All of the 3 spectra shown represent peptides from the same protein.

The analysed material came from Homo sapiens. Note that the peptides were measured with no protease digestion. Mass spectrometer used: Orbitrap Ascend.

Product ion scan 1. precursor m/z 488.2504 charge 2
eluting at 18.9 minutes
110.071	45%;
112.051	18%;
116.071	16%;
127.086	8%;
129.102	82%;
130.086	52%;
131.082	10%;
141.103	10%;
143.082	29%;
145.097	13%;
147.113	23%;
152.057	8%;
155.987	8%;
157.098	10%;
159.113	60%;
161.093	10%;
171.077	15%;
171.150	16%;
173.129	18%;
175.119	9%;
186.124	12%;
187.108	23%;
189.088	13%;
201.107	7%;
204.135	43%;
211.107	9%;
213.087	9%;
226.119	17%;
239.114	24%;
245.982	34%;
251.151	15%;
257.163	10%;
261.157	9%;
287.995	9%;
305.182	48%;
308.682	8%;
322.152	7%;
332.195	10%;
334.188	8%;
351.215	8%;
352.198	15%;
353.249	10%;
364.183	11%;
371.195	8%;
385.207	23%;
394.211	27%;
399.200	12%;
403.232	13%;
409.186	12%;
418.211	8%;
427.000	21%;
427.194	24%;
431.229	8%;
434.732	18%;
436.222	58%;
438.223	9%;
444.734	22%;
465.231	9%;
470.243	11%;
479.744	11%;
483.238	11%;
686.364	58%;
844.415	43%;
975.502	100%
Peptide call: STTHLMTGK, probability 99%
Fragment assignments: y1-18 at 129.102 | y4 at 436.222 | y6 at 686.364 | y1-17 at 130.086 | y3 at 305.182 | immonium H at 110.071 | y2 at 204.135 | y7(2+) at 394.211 | b4 at 427.194 | y7-18(2+) at 385.207 | y1 at 147.113 | y2-17 at 187.108 | y8(2+) at 444.734 | b2-18 at 171.077 | int(THL) at 352.198 | b2 at 189.088 | y2-18 at 186.124 | b4-18 at 409.186 | a4 at 399.200 | int(THLM) at 483.238 | a2 at 161.093 | int(THL-18) at 334.188 | y4-18 at 418.211

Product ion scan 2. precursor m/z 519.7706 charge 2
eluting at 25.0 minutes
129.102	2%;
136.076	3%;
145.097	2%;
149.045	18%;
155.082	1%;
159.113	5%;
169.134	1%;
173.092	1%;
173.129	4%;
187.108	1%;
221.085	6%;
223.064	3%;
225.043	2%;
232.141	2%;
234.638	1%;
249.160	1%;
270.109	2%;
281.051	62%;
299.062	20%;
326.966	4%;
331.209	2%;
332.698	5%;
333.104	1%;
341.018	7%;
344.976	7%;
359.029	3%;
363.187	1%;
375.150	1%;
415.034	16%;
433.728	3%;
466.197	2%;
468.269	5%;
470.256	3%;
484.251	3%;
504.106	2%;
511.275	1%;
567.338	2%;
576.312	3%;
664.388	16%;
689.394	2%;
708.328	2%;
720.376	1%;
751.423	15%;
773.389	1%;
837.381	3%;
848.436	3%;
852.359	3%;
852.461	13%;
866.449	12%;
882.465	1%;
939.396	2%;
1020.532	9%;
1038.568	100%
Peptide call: ATDSPVHVGR, probability 99%
Fragment assignments: y6 at 664.388 | y7 at 751.423 | y8 at 866.449 | y4 at 468.269 | y6(2+) at 332.698 | y9(2+) at 484.251 | y8-18 at 848.436 | y8(2+) at 433.728 | y2 at 232.141 | y5 at 567.338 | b7 at 708.328 | y3 at 331.209 | b3-18 at 270.109 | a2 at 145.097 | b2 at 173.092 | b4 at 375.150 | b2-18 at 155.082

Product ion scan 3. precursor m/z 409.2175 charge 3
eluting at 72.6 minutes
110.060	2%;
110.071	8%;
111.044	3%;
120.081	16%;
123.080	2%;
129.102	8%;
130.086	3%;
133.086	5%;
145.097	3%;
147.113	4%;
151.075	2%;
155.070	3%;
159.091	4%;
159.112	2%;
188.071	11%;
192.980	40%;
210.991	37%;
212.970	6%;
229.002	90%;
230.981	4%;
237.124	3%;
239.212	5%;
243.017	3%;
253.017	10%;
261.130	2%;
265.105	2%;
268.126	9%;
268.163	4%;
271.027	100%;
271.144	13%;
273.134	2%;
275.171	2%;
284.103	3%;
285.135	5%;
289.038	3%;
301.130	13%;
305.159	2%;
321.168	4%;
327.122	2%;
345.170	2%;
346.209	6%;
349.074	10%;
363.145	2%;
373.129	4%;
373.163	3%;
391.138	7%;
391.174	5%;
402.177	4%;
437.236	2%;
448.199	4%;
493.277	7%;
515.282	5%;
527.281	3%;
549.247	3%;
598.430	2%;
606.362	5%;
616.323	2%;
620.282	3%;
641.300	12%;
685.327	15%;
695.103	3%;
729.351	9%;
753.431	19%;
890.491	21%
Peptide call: ATYHFIFAQK, probability 99%
Fragment assignments: y7 at 890.491 | y6 at 753.431 | immonium F at 120.081 | y1-18 at 129.102 | immonium H at 110.071 | y4 at 493.277 | y3 at 346.209 | y5 at 606.362 | y1 at 147.113 | y1-17 at 130.086 | a2 at 145.097 | y8(2+) at 527.281 | b5 at 620.282 | y7-17(2+) at 437.236 | y2 at 275.171

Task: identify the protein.
Bridge-like lipid transfer protein family member 1 (BLTP1, Q2LD37).